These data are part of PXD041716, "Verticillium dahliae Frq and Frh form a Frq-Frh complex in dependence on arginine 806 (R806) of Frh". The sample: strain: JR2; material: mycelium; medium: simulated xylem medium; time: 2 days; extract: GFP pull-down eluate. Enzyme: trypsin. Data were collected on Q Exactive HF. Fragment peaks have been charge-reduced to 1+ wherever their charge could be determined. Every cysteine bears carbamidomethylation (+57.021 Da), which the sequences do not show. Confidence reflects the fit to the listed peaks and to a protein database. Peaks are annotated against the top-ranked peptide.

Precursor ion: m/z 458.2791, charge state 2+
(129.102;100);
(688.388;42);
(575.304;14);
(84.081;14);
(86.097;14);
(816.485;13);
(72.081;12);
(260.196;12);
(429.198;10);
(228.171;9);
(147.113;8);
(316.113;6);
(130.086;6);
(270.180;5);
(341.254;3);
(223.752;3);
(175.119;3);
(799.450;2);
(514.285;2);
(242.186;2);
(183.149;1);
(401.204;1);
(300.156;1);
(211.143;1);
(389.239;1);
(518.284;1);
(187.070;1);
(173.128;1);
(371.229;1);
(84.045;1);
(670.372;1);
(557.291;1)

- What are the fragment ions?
  147.113 = y(1) +K | 260.196 = y(2) +I | 389.239 = y(3) +E | 518.284 = y(4) +E | 575.304 = y(5) +G | 688.388 = y(6) +L | 816.485 = y(7) +K | 228.171 = b(2) +VK | 341.254 = b(3) +L | 129.102 = y(1)-H2O | 130.086 = y(1)-NH3 | 242.186 = y(2)-H2O | 371.229 = y(3)-H2O | 557.291 = y(5)-H2O | 670.372 = y(6)-H2O | 799.450 = y(7)-NH3 | 211.143 = b(2)-NH3 | 187.070 = internal-GE | 300.156 = internal-LGE | 316.113 = internal-GEE | 429.198 = internal-LGEE | 72.081 = immonium V | 84.045 = immonium E-H2O | 84.081 = immonium K-NH3 | 86.097 = immonium L/I

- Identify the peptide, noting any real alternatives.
  VKLGEEIK, 99%

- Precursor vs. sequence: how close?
  Error 0.0 ppm vs. calculated m/z 458.2791.

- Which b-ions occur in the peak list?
  b2 and b3.